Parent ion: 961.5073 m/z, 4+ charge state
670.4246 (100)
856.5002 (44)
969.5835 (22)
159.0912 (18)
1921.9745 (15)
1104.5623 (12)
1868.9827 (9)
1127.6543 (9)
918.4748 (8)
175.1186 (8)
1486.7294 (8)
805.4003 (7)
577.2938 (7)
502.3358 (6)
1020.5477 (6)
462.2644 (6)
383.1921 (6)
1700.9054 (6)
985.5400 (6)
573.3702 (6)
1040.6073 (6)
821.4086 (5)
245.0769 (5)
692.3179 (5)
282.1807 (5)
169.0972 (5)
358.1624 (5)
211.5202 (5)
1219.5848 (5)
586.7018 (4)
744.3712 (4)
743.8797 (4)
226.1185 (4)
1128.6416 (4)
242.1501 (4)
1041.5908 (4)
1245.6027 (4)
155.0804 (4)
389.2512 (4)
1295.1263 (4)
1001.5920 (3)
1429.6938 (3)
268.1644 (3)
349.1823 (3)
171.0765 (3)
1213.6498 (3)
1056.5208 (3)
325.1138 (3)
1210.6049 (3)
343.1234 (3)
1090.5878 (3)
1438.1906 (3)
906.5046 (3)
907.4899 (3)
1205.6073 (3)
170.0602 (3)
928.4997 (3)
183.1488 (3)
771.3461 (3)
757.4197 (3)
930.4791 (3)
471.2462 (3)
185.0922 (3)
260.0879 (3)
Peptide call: GDSTSTEALAQEMLIISHHPSLVAVQSALWPALLTR
Posterior probability: 90%
Competing matches: none close
Monoisotopic mass: 3842.0037 Da; Bonds covered: 10 of 35; Residues the ladder does not order: G1-S3, T4-Q26, L34-T35
Explained peaks:
670.4246 (100) <y6+>
856.5002 (44) <y7+>
969.5835 (22) <y8+>
159.0912 (18) <imm. W>
1921.9745 (15) <unknown>
1104.5623 (12) <unknown>
1868.9827 (9) <unknown>
1127.6543 (9) <y10+>
918.4748 (8) <unknown>
175.1186 (8) <y1+>
1486.7294 (8) <unknown>
805.4003 (7) <unknown>
577.2938 (7) <unknown>
502.3358 (6) <y4+>
1020.5477 (6) <unknown>
462.2644 (6) <unknown>
383.1921 (6) <unknown>
1700.9054 (6) <unknown>
985.5400 (6) <unknown>
573.3702 (6) <y5+>
1040.6073 (6) <y9+>
821.4086 (5) <unknown>
245.0769 (5) <unknown>
692.3179 (5) <unknown>
282.1807 (5) <int(PAL)>
169.0972 (5) <int(PA)>
358.1624 (5) <unknown>
211.5202 (5) <unknown>
1219.5848 (5) <unknown>
586.7018 (4) <unknown>
744.3712 (4) <unknown>
743.8797 (4) <unknown>
226.1185 (4) <unknown>
1128.6416 (4) <unknown>
242.1501 (4) <unknown>
1041.5908 (4) <unknown>
1245.6027 (4) <unknown>
155.0804 (4) <unknown>
389.2512 (4) <y3+>
1295.1263 (4) <unknown>
1001.5920 (3) <unknown>
1429.6938 (3) <unknown>
268.1644 (3) <unknown>
349.1823 (3) <unknown>
171.0765 (3) <unknown>
1213.6498 (3) <unknown>
1056.5208 (3) <unknown>
325.1138 (3) <unknown>
1210.6049 (3) <unknown>
343.1234 (3) <b4-H2O+>
1090.5878 (3) <unknown>
1438.1906 (3) <unknown>
906.5046 (3) <unknown>
907.4899 (3) <unknown>
1205.6073 (3) <unknown>
170.0602 (3) <unknown>
928.4997 (3) <unknown>
183.1488 (3) <unknown>
771.3461 (3) <unknown>
757.4197 (3) <unknown>
930.4791 (3) <unknown>
471.2462 (3) <unknown>
185.0922 (3) <int(PS)>
260.0879 (3) <b3+>

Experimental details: The sample was taken from Cricetulus griseus. Conditions of this sample: strain: CHO cells; material: cells; extract: membrane fraction. Protease used: trypsin. For these measurements the instrument was Q Exactive HF. Multiply charged fragments may be listed at their singly charged m/z, since the data were charge-deconvoluted.